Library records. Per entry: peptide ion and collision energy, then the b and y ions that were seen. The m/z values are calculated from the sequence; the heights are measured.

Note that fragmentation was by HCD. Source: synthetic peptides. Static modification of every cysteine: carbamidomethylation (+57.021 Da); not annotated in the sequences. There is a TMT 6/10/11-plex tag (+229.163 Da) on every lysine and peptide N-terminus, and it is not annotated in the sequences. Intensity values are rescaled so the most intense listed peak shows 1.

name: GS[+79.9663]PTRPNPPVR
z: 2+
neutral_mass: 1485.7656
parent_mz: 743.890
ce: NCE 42
mz: [175.119, 287.192, 371.240, 454.190, 468.293, 517.299, 679.389, 1033.590]
h: [1.000, 0.240, 0.050, 0.070, 0.480, 0.340, 0.660, 0.080]
ann: ["y1", "b1", "y3", "b2", "y4", "y9²⁺", "y6", "y9"]

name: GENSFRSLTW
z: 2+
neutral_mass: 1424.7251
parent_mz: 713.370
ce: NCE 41
mz: [205.097, 287.192, 306.145, 416.234, 460.743, 504.259, 530.277, 560.801, 611.325, 617.309, 662.362, 764.378, 809.430, 896.462, 920.479, 1007.511, 1010.505, 1139.548]
h: [0.344, 0.183, 0.280, 0.323, 0.398, 0.129, 0.452, 0.075, 0.129, 1.000, 0.075, 0.495, 0.075, 0.086, 0.032, 0.021, 0.269, 0.043]
ann: ["y1", "b1", "y2", "b2", "b6²⁺", "b7²⁺", "b3", "b8²⁺", "b9²⁺", "b4", "y5", "b5", "y6", "y7", "b6", "b7", "y8", "y9"]

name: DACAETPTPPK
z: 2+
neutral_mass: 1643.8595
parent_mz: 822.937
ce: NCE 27
mz: [345.197, 376.276, 416.234, 473.328, 570.381, 576.265, 647.302, 671.429, 768.482, 776.345, 869.529, 877.392, 998.572, 1069.609, 1075.493, 1229.640, 1300.677]
h: [0.140, 0.130, 0.120, 0.090, 1.000, 0.160, 0.140, 0.040, 0.630, 0.450, 0.260, 0.650, 0.070, 0.070, 0.430, 0.060, 0.040]
ann: ["b1", "y1", "b2", "y2", "y3", "b3", "b4", "y4", "y5", "b5", "y6", "b6", "y7", "y8", "b8", "y9", "y10"]